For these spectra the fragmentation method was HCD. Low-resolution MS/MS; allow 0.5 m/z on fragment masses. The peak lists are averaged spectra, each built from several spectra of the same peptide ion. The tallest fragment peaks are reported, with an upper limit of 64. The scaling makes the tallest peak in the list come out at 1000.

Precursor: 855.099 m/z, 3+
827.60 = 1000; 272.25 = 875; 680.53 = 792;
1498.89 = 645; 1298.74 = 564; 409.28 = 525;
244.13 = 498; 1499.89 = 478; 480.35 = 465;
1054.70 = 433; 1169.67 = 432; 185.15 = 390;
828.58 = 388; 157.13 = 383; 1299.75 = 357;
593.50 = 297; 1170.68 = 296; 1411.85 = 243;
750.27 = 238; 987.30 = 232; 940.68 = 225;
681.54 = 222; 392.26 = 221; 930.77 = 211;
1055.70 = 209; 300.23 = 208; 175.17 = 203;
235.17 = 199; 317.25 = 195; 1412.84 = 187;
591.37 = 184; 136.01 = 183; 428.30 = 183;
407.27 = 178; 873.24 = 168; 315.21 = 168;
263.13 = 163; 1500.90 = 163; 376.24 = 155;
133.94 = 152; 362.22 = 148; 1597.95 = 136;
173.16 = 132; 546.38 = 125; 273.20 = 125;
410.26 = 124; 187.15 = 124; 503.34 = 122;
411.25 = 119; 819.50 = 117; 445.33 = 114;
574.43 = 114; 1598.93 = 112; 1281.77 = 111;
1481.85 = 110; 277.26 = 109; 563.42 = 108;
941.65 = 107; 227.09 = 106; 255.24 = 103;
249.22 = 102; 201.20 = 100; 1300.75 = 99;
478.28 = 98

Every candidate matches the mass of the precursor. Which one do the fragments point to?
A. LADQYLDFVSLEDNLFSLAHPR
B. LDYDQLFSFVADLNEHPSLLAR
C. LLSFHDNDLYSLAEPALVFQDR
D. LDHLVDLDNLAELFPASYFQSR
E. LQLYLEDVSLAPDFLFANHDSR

A - LADQYLDFVSLEDNLFSLAHPR. Totals of matched b and y ions: 23 for A, 3 for B, 4 for C, 3 for D and 2 for E.

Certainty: secure, 99%
What each peak is: 157.13 -> y1-H2O or a2; 175.17 -> y1; 185.15 -> b2; 255.24 -> y2-NH3; 272.25 -> y2; 300.23 -> b3; 392.26 -> y3-NH3; 409.28 -> y3; 428.30 -> b4; 480.35 -> y4; 563.42 -> a5; 574.43 -> b5-NH3; 591.37 -> b5; 593.50 -> y5; 680.53 -> y6; 681.54 -> y6 iso1; 750.27 -> y13++; 819.50 -> b7; 827.60 -> y7; 828.58 -> y7 iso1; 873.24 -> y15++; 930.77 -> y16++; 940.68 -> y8; 941.65 -> y8 iso1; 987.30 -> y17++; 1054.70 -> y9; 1055.70 -> y9 iso1; 1169.67 -> y10; 1170.68 -> y10 iso1; 1281.77 -> y11-NH3; 1298.74 -> y11; 1299.75 -> y11 iso1; 1411.85 -> y12; 1412.84 -> y12 iso1; 1481.85 -> y13-NH3 or a13; 1498.89 -> y13; 1499.89 -> y13 iso1; 1597.95 -> y14; 1598.93 -> y14 iso1